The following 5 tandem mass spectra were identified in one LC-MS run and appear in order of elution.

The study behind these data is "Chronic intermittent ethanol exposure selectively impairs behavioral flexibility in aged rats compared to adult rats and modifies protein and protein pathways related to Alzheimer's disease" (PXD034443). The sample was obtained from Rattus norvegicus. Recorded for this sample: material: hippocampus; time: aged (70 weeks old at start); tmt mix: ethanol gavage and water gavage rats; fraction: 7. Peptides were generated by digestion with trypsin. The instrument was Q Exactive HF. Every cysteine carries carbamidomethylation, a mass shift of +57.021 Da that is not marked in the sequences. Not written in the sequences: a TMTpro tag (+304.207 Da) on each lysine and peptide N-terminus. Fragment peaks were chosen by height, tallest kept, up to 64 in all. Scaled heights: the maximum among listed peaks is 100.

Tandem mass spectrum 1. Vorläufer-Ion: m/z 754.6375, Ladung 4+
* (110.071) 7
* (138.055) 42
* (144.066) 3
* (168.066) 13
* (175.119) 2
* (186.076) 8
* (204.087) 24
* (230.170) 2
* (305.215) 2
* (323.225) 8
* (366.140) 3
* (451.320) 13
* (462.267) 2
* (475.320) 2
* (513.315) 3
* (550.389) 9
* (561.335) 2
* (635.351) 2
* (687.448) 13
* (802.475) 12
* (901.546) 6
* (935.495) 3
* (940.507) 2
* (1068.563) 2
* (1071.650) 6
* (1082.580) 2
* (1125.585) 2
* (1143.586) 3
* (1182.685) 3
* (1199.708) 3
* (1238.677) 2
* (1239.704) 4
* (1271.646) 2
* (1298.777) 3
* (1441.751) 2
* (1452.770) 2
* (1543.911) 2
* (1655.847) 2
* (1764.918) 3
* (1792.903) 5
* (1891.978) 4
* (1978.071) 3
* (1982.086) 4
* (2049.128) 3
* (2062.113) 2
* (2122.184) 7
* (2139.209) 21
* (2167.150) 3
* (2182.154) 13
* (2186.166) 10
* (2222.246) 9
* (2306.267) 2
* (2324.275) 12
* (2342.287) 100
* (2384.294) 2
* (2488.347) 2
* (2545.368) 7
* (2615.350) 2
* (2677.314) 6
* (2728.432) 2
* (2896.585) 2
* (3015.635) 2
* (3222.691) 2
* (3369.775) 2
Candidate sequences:
1. TN(HexNAc2Hex2Fuc1)SSFVQGLVDHVK, probability 90%
Assigned peaks:
Y1: 2342.287
HexNAc fragment: 138.055
HexNAc: 204.087
Y0: 2139.209
y(1): 451.320
HexNAc-2H2O: 168.066
y(3): 687.448
y(4): 802.475
y(2): 550.389
HexNAc-H2O: 186.076
Imm-H: 110.071
Y2: 2545.368
y(7): 1071.650
y(5): 901.546
y(8)-NH3: 1182.685
y(8): 1199.708
HexNAc fragment: 144.066
HexHexNAc: 366.140
y(9): 1298.777
b(8): 1125.585
b(11): 1452.770
b(6): 940.507
intact tag: 305.215
b(7): 1068.563
b(9): 1238.677
Y1+Fuc: 2488.347

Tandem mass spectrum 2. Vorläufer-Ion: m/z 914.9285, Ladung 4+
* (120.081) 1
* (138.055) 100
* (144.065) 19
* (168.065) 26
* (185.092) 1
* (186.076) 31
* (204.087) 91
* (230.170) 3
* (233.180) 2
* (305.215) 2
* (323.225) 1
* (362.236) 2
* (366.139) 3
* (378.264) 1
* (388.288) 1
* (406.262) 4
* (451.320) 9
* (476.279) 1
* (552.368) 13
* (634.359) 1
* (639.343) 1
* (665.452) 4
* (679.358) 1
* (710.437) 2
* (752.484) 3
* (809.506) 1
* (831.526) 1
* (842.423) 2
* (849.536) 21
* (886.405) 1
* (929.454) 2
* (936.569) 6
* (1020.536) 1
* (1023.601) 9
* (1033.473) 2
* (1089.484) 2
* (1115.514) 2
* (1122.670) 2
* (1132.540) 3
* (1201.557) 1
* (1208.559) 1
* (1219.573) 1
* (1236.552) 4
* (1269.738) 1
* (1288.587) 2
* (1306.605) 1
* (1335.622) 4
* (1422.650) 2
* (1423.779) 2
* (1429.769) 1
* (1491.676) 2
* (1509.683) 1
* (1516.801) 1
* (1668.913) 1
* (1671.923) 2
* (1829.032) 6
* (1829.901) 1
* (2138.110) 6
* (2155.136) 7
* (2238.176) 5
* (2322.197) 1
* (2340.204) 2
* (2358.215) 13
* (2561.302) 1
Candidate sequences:
1. GN(HexNAc5Hex3)YSCFVSSPSITK, probability 90%
Assigned peaks:
HexNAc fragment: 138.055
HexNAc: 204.087
HexNAc-H2O: 186.076
HexNAc-2H2O: 168.065
y(5): 849.536
HexNAc fragment: 144.065
Y1: 2358.215
y(2): 552.368
y(1): 451.320
y(7): 1023.601
Y0: 2155.136
y(6): 936.569
y(3): 665.452
b(7): 1132.540
HexHexNAc: 366.139
y(4): 752.484
intact tag: 305.215
b(6): 1033.473
y(8): 1122.670
b(7)-NH3: 1115.514
b(9)-H2O: 1288.587
b(1): 362.236
Imm-F: 120.081
b(8)-H2O: 1201.557
b(8): 1219.573
Y2: 2561.302
y(9): 1269.738
b(3): 639.343
b(9): 1306.605
b(2): 476.279
b(5): 886.405
SP internal: 185.092
y(5)-H2O: 831.526
y(11): 1516.801
y(10): 1429.769

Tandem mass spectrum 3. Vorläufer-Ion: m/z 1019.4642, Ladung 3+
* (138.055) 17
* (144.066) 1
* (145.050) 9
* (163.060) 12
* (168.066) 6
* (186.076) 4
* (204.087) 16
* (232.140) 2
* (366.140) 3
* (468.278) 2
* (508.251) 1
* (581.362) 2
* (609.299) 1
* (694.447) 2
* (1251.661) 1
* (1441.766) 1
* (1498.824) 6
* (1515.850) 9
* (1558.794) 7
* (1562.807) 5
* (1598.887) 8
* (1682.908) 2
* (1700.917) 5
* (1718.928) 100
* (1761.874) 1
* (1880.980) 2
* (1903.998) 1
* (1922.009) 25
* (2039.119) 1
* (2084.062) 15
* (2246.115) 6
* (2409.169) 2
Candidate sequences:
1. YLIN(HexNAc2Hex7)VTFEGR, probability 90%
Assigned peaks:
Y1: 1718.928
Y2: 1922.009
HexNAc fragment: 138.055
HexNAc: 204.087
Y3: 2084.062
Y0: 1515.850
HexNAc-2H2O: 168.066
Y4: 2246.115
HexNAc-H2O: 186.076
HexHexNAc: 366.140
b(1): 468.278
b(2): 581.362
y(2): 232.140
b(3): 694.447
y(5): 609.299
HexNAc fragment: 144.066
y(4): 508.251

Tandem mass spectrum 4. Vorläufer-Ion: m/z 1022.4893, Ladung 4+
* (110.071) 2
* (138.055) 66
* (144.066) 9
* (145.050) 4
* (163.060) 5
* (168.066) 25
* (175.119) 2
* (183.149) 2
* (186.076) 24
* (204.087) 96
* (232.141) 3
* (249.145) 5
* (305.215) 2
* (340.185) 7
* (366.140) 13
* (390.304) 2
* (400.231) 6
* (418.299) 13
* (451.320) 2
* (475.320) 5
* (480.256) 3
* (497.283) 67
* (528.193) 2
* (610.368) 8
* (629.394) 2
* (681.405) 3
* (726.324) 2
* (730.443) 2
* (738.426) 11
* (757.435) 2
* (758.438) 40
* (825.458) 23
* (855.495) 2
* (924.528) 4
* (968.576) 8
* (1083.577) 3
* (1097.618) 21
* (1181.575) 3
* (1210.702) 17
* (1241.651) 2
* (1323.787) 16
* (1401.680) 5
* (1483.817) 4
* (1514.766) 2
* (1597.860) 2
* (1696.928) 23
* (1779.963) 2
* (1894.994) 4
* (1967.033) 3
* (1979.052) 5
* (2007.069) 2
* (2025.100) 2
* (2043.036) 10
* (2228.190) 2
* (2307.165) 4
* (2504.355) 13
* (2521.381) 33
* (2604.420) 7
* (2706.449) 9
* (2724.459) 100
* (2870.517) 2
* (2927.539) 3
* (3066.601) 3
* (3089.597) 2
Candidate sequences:
1. IGPGEPLELLCN(HexNAc3Hex5Fuc1)VSGALPPAGR, probability 90%
Assigned peaks:
Y1: 2724.459
HexNAc: 204.087
y(5): 497.283
HexNAc fragment: 138.055
b(5): 758.438
Y0: 2521.381
HexNAc-2H2O: 168.066
HexNAc-H2O: 186.076
y(9): 825.458
b(13): 1696.928
b(8): 1097.618
b(9): 1210.702
b(10): 1323.787
b(1): 418.299
HexHexNAc: 366.140
y(8): 738.426
HexNAc fragment: 144.066
b(7): 968.576
y(6): 610.368
EPL internal: 340.185
y(4): 400.231
y(5)++: 249.145
b(2): 475.320
b(11): 1483.817
b(16)-NH3: 1894.994
y(10): 924.528
Y2: 2927.539
y(2): 232.141
y(7): 681.405
y(5)-NH3: 480.256
y(12)-NH3: 1181.575
b(6): 855.495
b(4): 629.394
y(1): 175.119
Hex2HexNAc: 528.193
b(17): 2025.100
a(5): 730.443
a(1): 390.304
Y1+Fuc: 2870.517
b(12): 1597.860
intact tag: 305.215
Y3: 3089.597

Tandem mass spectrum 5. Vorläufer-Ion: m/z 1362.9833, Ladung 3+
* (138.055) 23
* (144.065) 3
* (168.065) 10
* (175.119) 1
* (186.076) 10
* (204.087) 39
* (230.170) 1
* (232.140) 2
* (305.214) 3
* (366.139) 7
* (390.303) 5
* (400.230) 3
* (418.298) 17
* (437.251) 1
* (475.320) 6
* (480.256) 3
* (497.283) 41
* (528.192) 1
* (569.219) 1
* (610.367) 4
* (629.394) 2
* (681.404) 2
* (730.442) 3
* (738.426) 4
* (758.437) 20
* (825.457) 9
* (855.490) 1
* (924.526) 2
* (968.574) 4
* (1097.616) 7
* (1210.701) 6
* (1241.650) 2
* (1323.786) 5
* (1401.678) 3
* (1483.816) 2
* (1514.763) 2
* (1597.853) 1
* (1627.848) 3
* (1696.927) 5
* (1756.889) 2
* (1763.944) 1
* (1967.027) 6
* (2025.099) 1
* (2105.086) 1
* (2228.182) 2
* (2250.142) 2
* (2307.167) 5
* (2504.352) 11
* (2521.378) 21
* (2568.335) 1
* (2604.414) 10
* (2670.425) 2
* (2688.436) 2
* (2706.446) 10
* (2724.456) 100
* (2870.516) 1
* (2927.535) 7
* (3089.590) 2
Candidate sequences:
1. IGPGEPLELLCN(HexNAc3Hex5Fuc1)VSGALPPAGR, probability 90%
Assigned peaks:
Y1: 2724.456
y(5): 497.283
HexNAc: 204.087
HexNAc fragment: 138.055
Y0: 2521.378
b(5): 758.437
b(1): 418.298
HexNAc-2H2O: 168.065
HexNAc-H2O: 186.076
y(9): 825.457
Y2: 2927.535
b(8): 1097.616
HexHexNAc: 366.139
b(2): 475.320
b(9): 1210.701
b(10): 1323.786
a(1): 390.303
b(13): 1696.927
y(8): 738.426
y(6): 610.367
b(7): 968.574
intact tag: 305.214
y(5)-NH3: 480.256
a(5): 730.442
HexNAc fragment: 144.065
y(4): 400.230
Y3: 3089.590
y(10): 924.526
y(2): 232.140
b(4): 629.394
b(11): 1483.816
y(7): 681.404
Y1+Fuc: 2870.516
y(17): 1763.944
y(1): 175.119
b(17): 2025.099
b(12): 1597.853
Hex2HexNAc: 528.192
b(6): 855.490